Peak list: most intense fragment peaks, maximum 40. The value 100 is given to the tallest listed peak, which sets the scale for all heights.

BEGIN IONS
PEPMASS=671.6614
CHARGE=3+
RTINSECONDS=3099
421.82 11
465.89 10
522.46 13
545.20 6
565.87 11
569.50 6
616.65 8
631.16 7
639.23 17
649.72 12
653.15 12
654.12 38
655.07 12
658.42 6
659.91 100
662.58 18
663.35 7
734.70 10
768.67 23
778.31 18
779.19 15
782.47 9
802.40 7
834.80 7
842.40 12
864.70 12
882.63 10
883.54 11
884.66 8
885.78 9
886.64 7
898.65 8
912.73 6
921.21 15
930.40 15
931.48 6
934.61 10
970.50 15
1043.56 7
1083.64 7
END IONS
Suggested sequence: KEFYAYQISTNTWYAK
Confidence: 90%
Modified residues: none
Elemental formula: C96H133N21O27
Theoretical neutral mass: 2011.9680 Da
Matched intensity: 28%
Cleavages seen: 7 of 15
Observed mass: 2011.962 Da
Order not shown by the fragments: K1-A5, N11-Y14, A15-K16
Assignments:
  782.47 y6
  883.54 y7
  970.50 y8
  1083.64 y9
  639.23 b5
  802.40 b6
  930.40 b7
  465.89 b7++
  1043.56 b8
  522.46 b8++
  565.87 b9++
  616.65 b10++
  898.65 b14++
  884.66 y7 M+1
  931.48 b7 M+1

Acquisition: Conditions of this sample: run type: fraction series; organism: Methanosaeta and Candidatus Velamenicoccus archaeovorus (enrichment culture); material: cells; medium: methanogenic medium with limonene as carbon source; extract: 10 000 S pellet (10kS cells); fraction: gel slice 01. Proteins were cut into peptides with trypsin. Instrument: LTQ Orbitrap Velos; fragmentation: CID. Fragment m/z values are accurate only to about 0.5.